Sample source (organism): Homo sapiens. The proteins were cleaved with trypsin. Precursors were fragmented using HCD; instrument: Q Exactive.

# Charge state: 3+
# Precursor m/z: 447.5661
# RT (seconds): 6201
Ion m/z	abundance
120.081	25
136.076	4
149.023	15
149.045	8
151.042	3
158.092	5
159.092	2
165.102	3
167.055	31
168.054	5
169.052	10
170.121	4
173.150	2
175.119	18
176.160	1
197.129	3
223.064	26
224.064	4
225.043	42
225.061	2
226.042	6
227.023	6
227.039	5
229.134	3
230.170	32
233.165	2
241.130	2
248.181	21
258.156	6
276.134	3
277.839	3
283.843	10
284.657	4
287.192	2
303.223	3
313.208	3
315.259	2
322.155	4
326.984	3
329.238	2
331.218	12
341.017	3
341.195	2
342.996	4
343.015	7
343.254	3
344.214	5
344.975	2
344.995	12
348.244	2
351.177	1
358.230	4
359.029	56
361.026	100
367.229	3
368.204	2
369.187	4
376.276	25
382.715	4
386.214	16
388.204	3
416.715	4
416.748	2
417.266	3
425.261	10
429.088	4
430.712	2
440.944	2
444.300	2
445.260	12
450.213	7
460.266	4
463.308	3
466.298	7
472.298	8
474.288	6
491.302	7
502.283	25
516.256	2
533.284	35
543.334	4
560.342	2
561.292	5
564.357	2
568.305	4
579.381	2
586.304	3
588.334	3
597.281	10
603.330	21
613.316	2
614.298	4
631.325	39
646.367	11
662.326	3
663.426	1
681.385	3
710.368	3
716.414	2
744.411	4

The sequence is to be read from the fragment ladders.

With m/z 447.5661 and charge 3+, the precursor has a neutral mass of 1339.676 Da.

From the C-terminus, the y series, with water plus one proton (19.018) as its origin:
y1 175.119: +156.101 = R
y2 322.155: +147.036 = M(+15.99)
y3 450.213: +128.058 = Q
y4 597.281: +147.068 = F
y5 710.368: +113.087 = L/I
Whole peptide (MH+) minus the last y ion: 630.32 = an unresolved gap

b-ion series, N-terminus onward, starting at 1.007 (a proton):
b1 331.218: +330.211 = T with the terminal +229.16
b2 445.260: +114.042 = N
b3 502.283: +57.023 = G
b4 631.325: +129.042 = E
b5 744.411: +113.086 = L/I

Answer: the peptide is [TMT6plex]-TNGEIFQM[Oxidation]R, with calculated mass 1339.676 Da. Note that the steps do not separate L from I.

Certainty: 99%
Fragment matches: Imm-F (120.081), y(1)-NH3+ (158.092), y(1)+ (175.119), intact tag (230.170), y(2)-CH4SO+ (258.156), a(1)+ (303.223), y(2)+ (322.155), b(1)+ (331.218), y(3)-CH4SO+ (386.214), a(2)+ (417.266), b(2)+ (445.260), y(3)+ (450.213), a(3)+ (474.288), b(3)+ (502.283), y(4)-CH4SO+ (533.284), y(4)+ (597.281), a(4)+ (603.330), b(4)-H2O+ (613.316), b(4)-NH3+ (614.298), b(4)+ (631.325), y(5)-CH4SO+ (646.367), y(5)+ (710.368), a(5)+ (716.414), b(5)+ (744.411)